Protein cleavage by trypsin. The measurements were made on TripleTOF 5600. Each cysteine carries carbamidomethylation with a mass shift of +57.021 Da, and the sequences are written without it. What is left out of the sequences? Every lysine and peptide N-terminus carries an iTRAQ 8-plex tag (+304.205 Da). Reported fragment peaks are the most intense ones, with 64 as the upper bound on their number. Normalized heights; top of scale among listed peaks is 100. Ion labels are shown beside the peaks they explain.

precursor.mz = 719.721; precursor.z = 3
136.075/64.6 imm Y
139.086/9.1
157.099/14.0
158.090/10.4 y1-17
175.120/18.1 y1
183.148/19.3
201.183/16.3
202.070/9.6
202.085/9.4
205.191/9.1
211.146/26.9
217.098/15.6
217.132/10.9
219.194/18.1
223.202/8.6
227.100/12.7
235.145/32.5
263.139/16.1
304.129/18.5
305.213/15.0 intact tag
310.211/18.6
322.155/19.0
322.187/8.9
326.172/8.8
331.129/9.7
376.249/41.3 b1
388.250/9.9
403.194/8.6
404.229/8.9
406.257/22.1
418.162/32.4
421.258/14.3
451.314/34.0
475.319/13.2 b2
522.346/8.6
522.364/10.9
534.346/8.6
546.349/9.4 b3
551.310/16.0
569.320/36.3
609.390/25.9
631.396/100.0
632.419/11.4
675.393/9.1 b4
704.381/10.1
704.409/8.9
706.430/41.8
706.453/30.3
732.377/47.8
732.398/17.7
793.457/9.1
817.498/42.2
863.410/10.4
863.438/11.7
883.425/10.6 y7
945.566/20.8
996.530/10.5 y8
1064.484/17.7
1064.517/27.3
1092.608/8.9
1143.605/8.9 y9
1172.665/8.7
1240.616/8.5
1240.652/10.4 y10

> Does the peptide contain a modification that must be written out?
No.

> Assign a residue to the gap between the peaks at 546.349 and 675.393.
The gap is 129.044, which matches glutamate (E), residue mass 129.043.

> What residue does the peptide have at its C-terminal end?
R, arginine.

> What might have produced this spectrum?
1) AVAENQPFLIEAMTYR	confident

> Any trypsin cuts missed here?
No.

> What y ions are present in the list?
y1, y7, y8, y9 and y10.